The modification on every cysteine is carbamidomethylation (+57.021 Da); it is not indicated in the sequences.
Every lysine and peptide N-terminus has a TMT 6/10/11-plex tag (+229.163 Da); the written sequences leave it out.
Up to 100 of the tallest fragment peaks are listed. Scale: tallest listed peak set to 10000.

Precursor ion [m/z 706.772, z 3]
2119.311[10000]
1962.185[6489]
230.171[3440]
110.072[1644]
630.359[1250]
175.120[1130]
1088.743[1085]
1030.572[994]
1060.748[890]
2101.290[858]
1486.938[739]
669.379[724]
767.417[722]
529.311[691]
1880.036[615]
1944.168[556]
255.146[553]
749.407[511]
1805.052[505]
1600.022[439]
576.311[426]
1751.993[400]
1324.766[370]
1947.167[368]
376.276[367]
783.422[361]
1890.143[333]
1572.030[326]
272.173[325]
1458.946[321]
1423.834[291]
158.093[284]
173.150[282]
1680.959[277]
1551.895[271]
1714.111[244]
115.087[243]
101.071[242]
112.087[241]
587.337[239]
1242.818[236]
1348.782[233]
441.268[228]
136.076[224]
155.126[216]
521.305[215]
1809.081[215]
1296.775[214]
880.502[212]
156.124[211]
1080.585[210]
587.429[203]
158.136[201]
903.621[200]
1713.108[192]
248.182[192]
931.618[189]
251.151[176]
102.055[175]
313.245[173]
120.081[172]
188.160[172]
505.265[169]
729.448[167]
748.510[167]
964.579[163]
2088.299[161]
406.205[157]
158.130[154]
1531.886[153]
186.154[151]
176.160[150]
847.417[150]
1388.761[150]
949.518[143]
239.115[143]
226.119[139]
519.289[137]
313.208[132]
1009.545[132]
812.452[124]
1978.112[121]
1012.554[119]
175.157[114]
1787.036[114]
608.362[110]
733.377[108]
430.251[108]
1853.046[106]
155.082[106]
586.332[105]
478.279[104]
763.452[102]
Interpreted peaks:
175.120: y1
406.205: y4
519.289: y5
1030.572: y10
1531.886: y13
587.429: b1
1088.743: b4
1242.818: b6
1486.938: b8
1600.022: b9
1713.108: b10
158.093: y1-NH3
1012.554: y10-H2O
1060.748: a4
1458.946: a8
1572.030: a9
112.087: R-NH3 immonium
120.081: F immonium
230.171: whole tag
1714.111: b10 iso1
Likeliest peptide: KSGKPGPFLLSGSR
How sure: high, 90%
Modified residues: only the fixed ones
Protein match: Platelet-activating factor acetylhydrolase IB subunit beta (PAFAH1B1, P43034)
Species: Homo sapiens
Order not fixed by the main ion series: S2-K4, P5-G6, P7-F8, S11-S13

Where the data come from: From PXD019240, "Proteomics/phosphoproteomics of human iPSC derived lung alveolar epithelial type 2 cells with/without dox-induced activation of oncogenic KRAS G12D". The specimen is from Homo sapiens. Sample details: strain: iPSC line with NKX2-1 GFP and SFTPC tdTomato reporters; material: iPSC-derived alveolar epithelial type 2 cells; genotype: doxycycline-inducible KRAS G12D in AAVS1; extract: whole proteome; tmt mix: doxycycline vs vehicle. The digest was prepared with trypsin. The measurements were made on Q Exactive HF-X. Peaks come from MaxQuant's processed lists, in which most multiply charged fragments are given as 1+.